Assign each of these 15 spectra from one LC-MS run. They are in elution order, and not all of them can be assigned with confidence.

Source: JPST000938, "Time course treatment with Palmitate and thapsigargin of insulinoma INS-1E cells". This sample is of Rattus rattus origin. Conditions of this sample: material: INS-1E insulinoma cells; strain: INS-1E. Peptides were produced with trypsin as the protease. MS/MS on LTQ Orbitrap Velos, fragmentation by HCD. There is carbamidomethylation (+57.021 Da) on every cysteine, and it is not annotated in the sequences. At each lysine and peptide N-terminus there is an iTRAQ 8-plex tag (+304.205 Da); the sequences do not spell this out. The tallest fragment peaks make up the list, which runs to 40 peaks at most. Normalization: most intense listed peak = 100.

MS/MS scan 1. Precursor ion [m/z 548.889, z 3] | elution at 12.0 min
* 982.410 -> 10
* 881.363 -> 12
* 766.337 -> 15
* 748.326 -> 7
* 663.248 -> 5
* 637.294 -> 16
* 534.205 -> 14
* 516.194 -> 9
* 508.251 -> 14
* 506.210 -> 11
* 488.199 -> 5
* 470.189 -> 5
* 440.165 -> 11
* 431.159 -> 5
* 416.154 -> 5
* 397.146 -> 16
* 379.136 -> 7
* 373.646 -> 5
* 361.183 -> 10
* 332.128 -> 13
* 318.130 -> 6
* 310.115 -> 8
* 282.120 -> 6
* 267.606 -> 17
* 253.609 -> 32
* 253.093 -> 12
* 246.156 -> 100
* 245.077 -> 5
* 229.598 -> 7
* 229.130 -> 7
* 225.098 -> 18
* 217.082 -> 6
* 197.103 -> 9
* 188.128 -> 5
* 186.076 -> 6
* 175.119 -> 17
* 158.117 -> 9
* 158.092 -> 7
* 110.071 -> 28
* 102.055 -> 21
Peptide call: not identified
Observed mass: 1643.645 Da

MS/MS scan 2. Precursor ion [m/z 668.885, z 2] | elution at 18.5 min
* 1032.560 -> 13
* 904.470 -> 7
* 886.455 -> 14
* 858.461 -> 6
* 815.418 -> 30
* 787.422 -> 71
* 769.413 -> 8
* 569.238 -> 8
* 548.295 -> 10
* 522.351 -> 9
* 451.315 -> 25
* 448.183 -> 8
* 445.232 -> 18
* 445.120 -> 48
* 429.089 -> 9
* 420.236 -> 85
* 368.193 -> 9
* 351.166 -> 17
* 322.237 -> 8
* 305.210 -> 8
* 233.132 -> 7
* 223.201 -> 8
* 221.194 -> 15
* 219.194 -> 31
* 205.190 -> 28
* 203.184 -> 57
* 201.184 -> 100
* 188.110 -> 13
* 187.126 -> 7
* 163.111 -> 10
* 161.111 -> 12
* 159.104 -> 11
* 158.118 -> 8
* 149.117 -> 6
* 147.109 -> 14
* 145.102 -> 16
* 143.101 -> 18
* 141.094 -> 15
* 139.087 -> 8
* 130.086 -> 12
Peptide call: QDGPSPK
ID confidence: 65%
Observed mass: 1335.755 Da
Peaks accounted for: 451.32 y1 +K, 904.47 y6, 548.30 b2 +QD, 886.46 b6, 858.46 a6, 305.21 whole tag

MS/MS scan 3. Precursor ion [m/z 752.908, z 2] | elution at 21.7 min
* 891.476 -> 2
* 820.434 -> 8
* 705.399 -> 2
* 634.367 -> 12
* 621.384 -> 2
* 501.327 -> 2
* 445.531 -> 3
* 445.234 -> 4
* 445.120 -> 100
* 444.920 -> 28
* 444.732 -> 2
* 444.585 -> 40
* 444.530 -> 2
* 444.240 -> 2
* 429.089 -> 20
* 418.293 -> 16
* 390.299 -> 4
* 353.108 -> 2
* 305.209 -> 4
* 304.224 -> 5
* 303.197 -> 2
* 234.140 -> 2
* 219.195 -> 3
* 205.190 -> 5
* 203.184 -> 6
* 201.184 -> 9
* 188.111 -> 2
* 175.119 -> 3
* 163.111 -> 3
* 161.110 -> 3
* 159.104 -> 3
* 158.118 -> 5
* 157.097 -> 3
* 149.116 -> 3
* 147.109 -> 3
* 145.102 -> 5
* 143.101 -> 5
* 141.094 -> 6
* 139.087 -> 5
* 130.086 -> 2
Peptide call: unknown
Observed mass: 1503.801 Da

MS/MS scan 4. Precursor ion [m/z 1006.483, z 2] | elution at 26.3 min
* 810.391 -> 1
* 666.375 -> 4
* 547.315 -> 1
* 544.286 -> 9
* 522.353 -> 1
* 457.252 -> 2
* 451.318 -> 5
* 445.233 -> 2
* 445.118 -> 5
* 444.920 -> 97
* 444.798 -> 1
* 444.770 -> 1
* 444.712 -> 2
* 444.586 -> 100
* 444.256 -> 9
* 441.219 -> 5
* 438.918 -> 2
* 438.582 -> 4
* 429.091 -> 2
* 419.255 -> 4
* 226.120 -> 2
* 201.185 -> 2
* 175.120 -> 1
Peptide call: no confident match
Observed mass: 2010.951 Da

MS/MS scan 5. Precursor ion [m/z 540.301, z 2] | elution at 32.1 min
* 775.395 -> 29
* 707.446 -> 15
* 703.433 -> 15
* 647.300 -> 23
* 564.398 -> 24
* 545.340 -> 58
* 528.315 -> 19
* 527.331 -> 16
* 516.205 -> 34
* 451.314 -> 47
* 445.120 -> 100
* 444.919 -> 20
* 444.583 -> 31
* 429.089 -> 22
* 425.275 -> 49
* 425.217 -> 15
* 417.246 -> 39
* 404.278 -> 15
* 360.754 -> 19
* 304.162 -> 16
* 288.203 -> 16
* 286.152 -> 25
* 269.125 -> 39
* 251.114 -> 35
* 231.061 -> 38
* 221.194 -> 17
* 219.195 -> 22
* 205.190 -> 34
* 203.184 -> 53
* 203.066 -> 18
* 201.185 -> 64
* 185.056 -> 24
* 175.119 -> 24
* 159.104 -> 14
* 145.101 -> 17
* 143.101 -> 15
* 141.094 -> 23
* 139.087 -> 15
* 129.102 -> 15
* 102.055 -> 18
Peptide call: unknown
Observed mass: 1078.587 Da

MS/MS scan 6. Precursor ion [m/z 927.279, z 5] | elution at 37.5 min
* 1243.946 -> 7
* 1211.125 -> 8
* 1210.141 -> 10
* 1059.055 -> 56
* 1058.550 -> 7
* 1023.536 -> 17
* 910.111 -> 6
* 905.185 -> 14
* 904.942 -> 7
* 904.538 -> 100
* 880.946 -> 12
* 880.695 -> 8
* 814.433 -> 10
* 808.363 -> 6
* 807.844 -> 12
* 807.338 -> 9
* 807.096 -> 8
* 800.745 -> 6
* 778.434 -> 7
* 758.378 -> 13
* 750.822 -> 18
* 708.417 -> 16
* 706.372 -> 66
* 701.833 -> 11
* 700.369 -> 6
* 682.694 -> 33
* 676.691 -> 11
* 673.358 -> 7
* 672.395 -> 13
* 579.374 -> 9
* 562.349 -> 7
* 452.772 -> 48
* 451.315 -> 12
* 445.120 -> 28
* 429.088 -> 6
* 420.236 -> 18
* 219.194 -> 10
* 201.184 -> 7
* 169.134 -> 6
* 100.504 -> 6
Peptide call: none found
Observed mass: 4631.359 Da

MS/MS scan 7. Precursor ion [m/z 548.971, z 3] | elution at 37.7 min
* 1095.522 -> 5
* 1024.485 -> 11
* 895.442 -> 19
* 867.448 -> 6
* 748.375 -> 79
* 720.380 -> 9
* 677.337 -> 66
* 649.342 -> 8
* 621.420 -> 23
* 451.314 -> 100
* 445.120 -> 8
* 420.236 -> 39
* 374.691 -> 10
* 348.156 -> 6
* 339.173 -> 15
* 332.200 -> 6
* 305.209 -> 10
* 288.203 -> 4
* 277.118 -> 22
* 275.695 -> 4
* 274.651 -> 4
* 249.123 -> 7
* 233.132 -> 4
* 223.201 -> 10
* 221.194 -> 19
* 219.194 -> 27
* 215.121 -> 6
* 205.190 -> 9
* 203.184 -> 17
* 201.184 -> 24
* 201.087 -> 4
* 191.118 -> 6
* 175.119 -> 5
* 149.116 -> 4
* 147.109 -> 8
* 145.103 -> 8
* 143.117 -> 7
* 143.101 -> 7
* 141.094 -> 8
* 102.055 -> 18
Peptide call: DQEAFEAVK
ID confidence: 99%
Modified residues: only the fixed ones; Cleavages seen: 7 of 8; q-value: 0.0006; Observed mass: 1643.891 Da
Peaks accounted for: 451.31 y1 +K, 275.70 y2^2 +V, 621.42 y3 +A, 420.24 b1 +D, 677.34 b3 +QE, 748.38 b4 +A, 895.44 b5 +F, 1024.49 b6 +E, 1095.52 b7 +A, 649.34 a3, 720.38 a4, 867.45 a5, 201.09 int. EA, 249.12 int. FE-CO, 277.12 int. FE, 348.16 int. EAF, 102.06 immonium E, 305.21 whole tag

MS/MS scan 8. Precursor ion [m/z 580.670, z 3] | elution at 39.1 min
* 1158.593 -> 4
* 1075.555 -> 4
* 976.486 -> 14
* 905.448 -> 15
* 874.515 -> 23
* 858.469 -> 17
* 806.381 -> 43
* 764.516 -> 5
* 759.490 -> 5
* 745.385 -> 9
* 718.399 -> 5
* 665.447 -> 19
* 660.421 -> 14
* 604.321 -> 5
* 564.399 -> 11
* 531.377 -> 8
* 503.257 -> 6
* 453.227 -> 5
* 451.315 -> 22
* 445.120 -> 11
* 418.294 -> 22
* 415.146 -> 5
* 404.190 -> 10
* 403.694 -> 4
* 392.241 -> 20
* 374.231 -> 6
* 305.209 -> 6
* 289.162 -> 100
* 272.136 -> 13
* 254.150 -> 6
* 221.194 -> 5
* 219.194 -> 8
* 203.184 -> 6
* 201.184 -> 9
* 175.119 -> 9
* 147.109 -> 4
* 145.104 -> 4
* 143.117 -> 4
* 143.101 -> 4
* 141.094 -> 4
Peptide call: SPDSDVAVTLK
ID confidence: 99%
Modified residues: only the fixed ones; Cleavages seen: 8 of 10; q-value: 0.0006; Observed mass: 1738.988 Da
Peaks accounted for: 451.32 y1 +K, 564.40 y2 +L, 665.45 y3 +T, 764.52 y4 +V, 392.24 b1 +S, 604.32 b3 +PD, 806.38 b5 +SD, 905.45 b6 +V, 976.49 b7 +A, 1075.56 b8 +V, 1158.59 b9-H2O, 415.15 int. PDSD, 305.21 whole tag

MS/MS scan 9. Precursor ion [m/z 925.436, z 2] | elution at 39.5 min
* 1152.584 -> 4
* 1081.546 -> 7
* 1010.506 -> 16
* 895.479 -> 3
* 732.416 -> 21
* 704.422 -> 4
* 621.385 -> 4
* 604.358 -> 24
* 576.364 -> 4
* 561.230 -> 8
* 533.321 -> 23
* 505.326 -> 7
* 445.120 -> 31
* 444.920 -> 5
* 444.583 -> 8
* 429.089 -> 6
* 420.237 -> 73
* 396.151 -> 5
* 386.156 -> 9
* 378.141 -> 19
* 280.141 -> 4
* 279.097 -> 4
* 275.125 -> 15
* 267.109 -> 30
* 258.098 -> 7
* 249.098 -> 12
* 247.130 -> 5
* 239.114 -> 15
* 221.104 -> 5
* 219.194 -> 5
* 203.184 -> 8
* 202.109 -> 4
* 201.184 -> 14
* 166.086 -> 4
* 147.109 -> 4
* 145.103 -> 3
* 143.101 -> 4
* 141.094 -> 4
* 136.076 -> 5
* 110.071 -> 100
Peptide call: no confident match
Observed mass: 1848.857 Da

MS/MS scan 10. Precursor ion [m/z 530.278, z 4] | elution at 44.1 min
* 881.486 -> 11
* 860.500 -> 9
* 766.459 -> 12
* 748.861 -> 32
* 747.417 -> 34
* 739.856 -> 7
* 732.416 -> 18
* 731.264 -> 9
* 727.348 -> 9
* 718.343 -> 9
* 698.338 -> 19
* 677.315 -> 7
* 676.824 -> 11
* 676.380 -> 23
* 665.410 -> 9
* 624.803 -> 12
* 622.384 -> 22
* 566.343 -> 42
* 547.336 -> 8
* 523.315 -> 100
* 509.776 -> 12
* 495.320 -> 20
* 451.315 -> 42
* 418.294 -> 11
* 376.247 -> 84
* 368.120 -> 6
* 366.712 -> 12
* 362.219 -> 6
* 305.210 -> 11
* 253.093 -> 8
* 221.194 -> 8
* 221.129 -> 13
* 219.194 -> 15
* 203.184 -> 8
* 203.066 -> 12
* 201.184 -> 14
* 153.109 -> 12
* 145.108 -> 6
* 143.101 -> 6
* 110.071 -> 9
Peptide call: unassigned
Observed mass: 2117.083 Da

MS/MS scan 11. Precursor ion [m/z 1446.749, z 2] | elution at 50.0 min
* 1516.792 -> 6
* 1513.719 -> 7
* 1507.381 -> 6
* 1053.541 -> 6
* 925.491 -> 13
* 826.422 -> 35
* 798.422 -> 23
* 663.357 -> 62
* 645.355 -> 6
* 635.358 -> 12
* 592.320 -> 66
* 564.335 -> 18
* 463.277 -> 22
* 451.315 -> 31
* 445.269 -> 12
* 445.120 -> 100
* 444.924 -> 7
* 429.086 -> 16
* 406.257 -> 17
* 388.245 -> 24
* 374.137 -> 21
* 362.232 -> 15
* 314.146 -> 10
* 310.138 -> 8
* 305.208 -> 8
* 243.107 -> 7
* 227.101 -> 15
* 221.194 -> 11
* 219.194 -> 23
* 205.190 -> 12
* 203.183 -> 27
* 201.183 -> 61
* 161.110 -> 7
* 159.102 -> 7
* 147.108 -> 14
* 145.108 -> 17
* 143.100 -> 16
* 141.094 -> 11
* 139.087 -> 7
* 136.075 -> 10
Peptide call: TGEAYVQFEEPEM(+15.99)ANQALLK
ID confidence: 90%
Modified residues: oxidation on M13; Cleavages seen: 8 of 19; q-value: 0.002; Protein: G-rich sequence factor 1 (Grsf1, A0A8I6G4I5); Observed mass: 2891.483 Da
Peaks accounted for: 451.32 y1 +K, 406.26 b1 +T, 463.28 b2 +G, 592.32 b3 +E, 663.36 b4 +A, 826.42 b5 +Y, 925.49 b6 +V, 1053.54 b7 +Q, 445.27 b2-H2O, 635.36 a4, 798.42 a5, 314.15 int. ANQ, 374.14 int. PEM(+15.99), 136.08 immonium Y, 305.21 whole tag

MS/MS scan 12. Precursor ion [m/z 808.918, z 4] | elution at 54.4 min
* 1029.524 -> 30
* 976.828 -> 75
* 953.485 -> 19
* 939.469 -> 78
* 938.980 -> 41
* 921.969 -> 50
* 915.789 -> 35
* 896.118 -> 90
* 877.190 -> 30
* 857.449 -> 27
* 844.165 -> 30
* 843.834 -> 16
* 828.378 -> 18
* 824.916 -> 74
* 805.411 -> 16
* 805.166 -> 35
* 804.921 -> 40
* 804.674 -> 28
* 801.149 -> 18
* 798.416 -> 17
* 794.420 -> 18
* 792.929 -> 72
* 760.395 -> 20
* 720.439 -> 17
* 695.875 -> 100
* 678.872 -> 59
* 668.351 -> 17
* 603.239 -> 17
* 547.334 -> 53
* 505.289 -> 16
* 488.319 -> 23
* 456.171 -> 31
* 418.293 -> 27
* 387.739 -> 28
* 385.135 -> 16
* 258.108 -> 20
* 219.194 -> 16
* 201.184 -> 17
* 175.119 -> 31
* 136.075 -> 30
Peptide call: LEARPELQDLDEEFRENNIEIVTR
ID confidence: 90%
Modified residues: only the fixed ones; Cleavages seen: 10 of 23; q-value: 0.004; Protein: WASH complex subunit 5 (Washc5, A0A8I6AFP0); Observed mass: 3231.643 Da
Peaks accounted for: 175.12 y1 +R, 488.32 y4 +IVT, 695.88 y11^2, 760.40 y12^2 +E, 824.92 y13^2 +E, 938.98 y15^2 +LD, 896.12 y22^3, 418.29 b1 +L, 547.33 b2 +E, 387.74 b4^2 +AR, 678.87 b9^2, 792.93 b11^2 +LD, 857.45 b12^2 +E, 921.97 b13^2 +E, 915.79 b20^3, 953.49 b21^3 +I, 804.67 precursor-NH3^4, 804.92 precursor-NH3^4 iso1, 805.17 precursor-NH3^4 iso2, 805.41 precursor-NH3^4 iso3, 939.47 y15^2 iso1

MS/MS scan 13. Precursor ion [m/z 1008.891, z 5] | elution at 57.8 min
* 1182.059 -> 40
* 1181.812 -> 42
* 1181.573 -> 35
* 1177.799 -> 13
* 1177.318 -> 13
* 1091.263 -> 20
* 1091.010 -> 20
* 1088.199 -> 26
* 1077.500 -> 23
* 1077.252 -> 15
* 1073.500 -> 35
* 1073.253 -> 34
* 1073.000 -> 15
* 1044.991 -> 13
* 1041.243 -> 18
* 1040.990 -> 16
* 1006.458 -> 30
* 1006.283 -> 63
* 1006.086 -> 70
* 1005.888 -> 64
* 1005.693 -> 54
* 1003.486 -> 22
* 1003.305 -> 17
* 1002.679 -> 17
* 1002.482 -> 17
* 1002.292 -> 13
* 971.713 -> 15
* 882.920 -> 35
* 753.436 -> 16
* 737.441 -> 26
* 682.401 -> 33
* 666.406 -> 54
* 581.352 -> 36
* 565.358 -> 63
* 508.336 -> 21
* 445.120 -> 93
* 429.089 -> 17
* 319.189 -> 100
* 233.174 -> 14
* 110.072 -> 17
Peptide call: unknown
Observed mass: 5039.419 Da

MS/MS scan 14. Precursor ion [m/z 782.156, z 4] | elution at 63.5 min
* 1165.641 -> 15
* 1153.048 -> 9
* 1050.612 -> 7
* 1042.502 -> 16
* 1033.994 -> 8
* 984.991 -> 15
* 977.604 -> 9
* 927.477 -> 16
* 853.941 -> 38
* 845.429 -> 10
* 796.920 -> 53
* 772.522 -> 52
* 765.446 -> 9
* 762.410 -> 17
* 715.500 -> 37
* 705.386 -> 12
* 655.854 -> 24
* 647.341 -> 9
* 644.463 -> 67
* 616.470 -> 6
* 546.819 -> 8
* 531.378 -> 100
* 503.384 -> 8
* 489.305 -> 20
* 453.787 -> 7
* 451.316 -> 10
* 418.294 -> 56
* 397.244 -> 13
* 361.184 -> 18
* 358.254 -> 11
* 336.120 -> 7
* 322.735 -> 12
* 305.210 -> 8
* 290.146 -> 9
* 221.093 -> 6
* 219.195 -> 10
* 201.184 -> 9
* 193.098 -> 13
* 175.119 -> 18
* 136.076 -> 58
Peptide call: not identified
Observed mass: 3124.595 Da

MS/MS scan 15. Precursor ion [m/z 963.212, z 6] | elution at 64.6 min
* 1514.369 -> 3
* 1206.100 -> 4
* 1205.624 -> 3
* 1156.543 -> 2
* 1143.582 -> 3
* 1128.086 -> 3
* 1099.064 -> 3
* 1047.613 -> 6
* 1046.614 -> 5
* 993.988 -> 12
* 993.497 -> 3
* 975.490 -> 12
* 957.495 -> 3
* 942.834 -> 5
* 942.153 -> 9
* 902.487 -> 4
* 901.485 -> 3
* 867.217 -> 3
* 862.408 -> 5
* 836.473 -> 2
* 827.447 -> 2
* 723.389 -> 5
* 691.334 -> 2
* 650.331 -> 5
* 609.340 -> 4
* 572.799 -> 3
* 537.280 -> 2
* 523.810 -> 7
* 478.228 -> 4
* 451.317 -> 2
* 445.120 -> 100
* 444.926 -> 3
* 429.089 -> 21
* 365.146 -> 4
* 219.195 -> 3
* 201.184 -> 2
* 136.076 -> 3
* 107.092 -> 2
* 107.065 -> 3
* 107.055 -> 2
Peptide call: unassigned
Observed mass: 5773.228 Da